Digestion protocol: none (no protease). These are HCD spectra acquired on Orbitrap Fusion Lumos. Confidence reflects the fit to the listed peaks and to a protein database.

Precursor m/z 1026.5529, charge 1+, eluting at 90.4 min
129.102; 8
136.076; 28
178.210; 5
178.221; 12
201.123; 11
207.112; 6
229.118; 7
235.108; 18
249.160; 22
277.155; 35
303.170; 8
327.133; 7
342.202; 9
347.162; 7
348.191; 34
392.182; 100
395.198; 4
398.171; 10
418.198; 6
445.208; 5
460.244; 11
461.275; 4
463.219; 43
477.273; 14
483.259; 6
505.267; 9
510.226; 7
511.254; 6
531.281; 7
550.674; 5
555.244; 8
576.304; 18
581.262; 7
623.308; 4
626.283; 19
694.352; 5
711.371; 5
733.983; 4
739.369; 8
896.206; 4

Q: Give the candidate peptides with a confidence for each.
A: YLDIYAIGV
Confidence: 0.95
Runners-up: n/a

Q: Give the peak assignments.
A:
ion	m/z
b3	392.182
int(DIYA)	463.219
b2	277.155
int(IYA)	348.191
imm. Y	136.076
a2	249.160
a4	477.273
b4	505.267
int(LDI)	342.202
b6	739.369
a6	711.371
int(IYAI)	461.275

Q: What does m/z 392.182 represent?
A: That peak, m/z 392.182, is b3: the first 3 residues (YLD), charge 1+.

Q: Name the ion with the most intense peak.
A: Identity of m/z 392.182: b3 - the first 3 residues (YLD), charge 1+.

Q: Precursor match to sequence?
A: Calculated m/z: 1026.5506; error: +2.2 ppm.

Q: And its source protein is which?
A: Complement C2 (C2, P06681), residues 405 to 413.